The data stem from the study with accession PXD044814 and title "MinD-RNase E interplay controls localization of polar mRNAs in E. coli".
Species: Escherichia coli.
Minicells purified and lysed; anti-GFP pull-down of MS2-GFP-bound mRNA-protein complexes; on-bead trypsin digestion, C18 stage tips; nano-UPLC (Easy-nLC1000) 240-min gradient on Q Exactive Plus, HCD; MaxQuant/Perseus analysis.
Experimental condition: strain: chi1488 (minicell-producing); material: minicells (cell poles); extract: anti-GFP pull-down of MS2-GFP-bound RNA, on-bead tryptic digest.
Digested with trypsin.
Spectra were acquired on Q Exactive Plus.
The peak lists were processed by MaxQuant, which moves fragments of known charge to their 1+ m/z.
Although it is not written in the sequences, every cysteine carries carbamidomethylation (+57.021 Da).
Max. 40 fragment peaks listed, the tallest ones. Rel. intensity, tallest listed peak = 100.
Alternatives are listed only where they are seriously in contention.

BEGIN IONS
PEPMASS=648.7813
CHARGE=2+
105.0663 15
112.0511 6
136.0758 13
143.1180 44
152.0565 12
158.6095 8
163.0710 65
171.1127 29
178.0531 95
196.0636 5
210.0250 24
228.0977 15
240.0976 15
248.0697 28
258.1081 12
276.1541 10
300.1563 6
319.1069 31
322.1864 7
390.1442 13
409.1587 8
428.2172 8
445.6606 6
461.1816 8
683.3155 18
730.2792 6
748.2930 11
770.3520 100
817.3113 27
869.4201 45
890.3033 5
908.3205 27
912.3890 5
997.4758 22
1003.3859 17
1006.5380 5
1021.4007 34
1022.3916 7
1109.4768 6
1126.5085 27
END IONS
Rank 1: SCAAAGTECLISG, probability 99%
Mods: only the fixed ones; Calculated mass: 1295.5486 Da; Error: -0.4 ppm; Share of listed intensity explained: 28%; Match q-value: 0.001; Protein: Trypsin (P00761); Protein positions: 116-128; Measured neutral mass: 1295.548 Da; Order not shown by the fragments: S1-C2, G6-E8, S12-G13
Ion assignments:
y2: 163.0710
b2: 248.0697
y3: 276.1541
b3: 319.1069
b4: 390.1442
b5: 461.1816
b8-H2O: 730.2792
b8: 748.2930
b9: 908.3205
b10: 1021.4007